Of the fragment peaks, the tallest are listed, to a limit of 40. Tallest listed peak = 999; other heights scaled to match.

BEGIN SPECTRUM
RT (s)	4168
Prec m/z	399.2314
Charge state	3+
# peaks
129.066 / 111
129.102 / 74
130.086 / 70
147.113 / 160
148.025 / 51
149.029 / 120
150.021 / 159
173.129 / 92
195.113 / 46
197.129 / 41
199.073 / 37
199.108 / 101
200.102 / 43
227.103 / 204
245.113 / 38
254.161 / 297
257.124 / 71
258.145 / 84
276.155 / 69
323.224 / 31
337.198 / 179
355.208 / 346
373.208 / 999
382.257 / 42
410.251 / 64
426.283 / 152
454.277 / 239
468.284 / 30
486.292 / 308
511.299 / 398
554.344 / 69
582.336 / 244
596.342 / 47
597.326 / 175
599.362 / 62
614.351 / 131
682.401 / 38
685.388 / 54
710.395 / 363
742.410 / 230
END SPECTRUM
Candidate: RPTVGAQIPEK - confident, 99%
Modifications: none | Elemental formula: C52H90N16O16 | Precursor error: +0.3 ppm | Share of listed intensity explained: 87% | Bonds covered: 9 of 10 | Residues whose order the peaks leave open: R1-P2
Peaks accounted for: 129.066 [int GA], 129.102 [y1-H2O], 130.086 [y1-NH3], 147.113 [y1], 199.108 [int PT], 200.102 [int AQ], 227.103 [int PE], 254.161 [b2], 257.124 [int GAQ], 258.145 [y2-H2O], 276.155 [y2], 337.198 [b3-H2O], 355.208 [b3], 373.208 [y3], 426.283 [a4], 454.277 [b4], 468.284 [y4-H2O], 486.292 [y4], 511.299 [b5], 554.344 [a6], 582.336 [b6], 596.342 [y5-H2O], 597.326 [y5-NH3], 614.351 [y5], 682.401 [a7], 685.388 [y6], 710.395 [b7], 742.410 [y7]

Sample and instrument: Derived from Homo sapiens. Proteolysis: trypsin. Fragmentation technique: HCD.